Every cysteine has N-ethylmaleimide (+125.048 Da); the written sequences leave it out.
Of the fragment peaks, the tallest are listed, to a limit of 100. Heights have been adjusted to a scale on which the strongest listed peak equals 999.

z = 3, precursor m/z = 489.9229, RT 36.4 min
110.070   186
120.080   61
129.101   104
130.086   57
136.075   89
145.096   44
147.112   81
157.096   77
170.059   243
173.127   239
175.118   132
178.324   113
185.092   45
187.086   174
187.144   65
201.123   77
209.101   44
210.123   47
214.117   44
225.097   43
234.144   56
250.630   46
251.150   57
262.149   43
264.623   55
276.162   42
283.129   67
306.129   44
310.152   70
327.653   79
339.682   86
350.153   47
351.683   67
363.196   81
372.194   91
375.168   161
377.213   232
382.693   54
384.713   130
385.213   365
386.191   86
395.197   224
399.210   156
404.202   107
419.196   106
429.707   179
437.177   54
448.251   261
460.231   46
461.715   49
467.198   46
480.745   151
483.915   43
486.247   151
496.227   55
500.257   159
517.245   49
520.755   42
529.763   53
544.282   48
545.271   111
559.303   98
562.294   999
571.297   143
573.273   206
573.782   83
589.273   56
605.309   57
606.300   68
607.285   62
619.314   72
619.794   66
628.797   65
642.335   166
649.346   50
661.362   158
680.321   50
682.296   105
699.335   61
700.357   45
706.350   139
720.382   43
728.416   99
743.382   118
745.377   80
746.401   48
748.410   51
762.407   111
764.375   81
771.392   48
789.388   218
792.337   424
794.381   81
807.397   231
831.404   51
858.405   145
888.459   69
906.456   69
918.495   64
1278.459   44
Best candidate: SPN[Deamidated]HLGVTVNATTR
Est. probability: 0.98
Not ruled out: none in contention
Calculated mass: 1466.7478 Da | Bond coverage: 11 of 13 | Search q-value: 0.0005 | Neutral mass: 1466.747 Da | Residues the ladder does not order: S1-P2, N3-H4
Assigned peaks: 110.070 [Imm-H], 157.096 [a2], 175.118 [y1], 185.092 [b2], 276.162 [y2], 377.213 [y3], 395.197 [b8-H2O^2], 404.202 [b8^2], 437.177 [b4], 448.251 [y4], 483.915 [parent-H2O^3], 544.282 [y5-H2O], 545.271 [y5-NH3], 562.294 [y5], 589.273 [b6-H2O], 607.285 [b6], 619.314 [int(PN[Deamidated]HLGV)], 642.335 [y12^2], 661.362 [y6], 706.350 [b7], 745.377 [y7-NH3], 762.407 [y7], 789.388 [b8-H2O], 807.397 [b8], 888.459 [b9-H2O], 906.456 [b9], 918.495 [y9]

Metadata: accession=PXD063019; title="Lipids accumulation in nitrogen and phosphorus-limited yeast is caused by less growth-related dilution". The study's record names Yarrowia lipolytica and Rhodotorula toruloides. Protease: trypsin. Method used for fragmentation: HCD.